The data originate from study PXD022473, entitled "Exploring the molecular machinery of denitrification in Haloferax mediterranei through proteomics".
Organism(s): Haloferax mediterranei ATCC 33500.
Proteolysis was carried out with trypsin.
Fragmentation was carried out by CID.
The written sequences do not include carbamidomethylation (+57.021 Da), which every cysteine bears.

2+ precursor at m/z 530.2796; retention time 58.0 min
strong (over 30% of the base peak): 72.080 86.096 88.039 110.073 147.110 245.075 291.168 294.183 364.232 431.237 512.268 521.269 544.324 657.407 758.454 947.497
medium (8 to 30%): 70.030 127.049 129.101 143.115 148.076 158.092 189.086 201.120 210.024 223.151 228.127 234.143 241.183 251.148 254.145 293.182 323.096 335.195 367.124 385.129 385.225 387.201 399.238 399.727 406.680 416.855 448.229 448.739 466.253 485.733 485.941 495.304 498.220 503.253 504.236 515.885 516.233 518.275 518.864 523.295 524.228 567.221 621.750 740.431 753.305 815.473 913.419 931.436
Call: (fo)-TDGTILHFK
Est. probability: 80%
Alternative assignments: T(fo)DGTILHFK [10%]
Peak identities for the leading candidate:
86.096 → immonium L/I
88.039 → immonium D
110.073 → immonium H
129.101 → y1-H2O
147.110 → y1
245.075 → b2
251.148 → LH internal
294.183 → y2
364.232 → ILH internal
385.129 → b4-H2O
399.238 → y7-H2O²⁺
399.727 → y7-NH3²⁺
431.237 → y3
498.220 → b5-H2O
516.233 → b5
521.269 → prec-H2O²⁺
544.324 → y4
657.407 → y5
740.431 → y6-H2O
758.454 → y6
815.473 → y7